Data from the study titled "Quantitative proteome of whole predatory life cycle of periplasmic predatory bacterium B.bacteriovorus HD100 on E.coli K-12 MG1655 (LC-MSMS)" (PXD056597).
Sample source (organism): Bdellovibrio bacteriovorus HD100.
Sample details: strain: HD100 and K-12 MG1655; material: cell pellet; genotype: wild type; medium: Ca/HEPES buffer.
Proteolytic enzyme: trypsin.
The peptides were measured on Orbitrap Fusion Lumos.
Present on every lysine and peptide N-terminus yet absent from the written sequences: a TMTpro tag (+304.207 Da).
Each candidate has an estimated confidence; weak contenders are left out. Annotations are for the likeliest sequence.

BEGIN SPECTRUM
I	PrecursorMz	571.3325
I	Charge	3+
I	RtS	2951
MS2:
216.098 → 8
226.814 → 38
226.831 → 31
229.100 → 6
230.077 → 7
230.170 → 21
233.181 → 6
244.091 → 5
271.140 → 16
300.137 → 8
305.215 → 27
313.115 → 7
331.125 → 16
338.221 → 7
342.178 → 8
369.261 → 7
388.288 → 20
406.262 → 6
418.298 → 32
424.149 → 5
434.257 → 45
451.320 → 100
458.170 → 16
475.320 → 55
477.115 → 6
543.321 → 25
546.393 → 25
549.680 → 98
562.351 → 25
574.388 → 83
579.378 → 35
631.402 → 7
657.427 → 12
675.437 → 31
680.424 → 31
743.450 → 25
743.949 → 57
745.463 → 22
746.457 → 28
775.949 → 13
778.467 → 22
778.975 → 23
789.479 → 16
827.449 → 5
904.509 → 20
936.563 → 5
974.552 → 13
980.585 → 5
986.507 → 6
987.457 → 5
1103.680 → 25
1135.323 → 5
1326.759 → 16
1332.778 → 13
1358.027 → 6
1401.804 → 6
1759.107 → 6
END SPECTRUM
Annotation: 451.32: y1 +K | 579.38: y2 +Q | 680.42: y3 +T | 418.30: b1 +L | 475.32: b2 +G | 574.39: b3 +V | 675.44: b4 +T | 789.48: b5 +N | 904.51: b6 +D | 562.35: y2-NH3 | 657.43: b4-H2O | 546.39: a3 | 313.12: TND-H2O internal | 331.13: TND internal | 305.22: tag ion
Potential peptides:
* LGVTNDQTQK | 0.99
Monoisotopic mass: 1710.9761 Da; Mass error: -0.3 ppm; Explained intensity: 42%; From protein: Valine--tRNA ligase (valS, Q6MQK8); Location: 768-777; Protein's organism: Bdellovibrio bacteriovorus; Precursor neutral mass: 1710.976 Da; Stretches of unproven order: none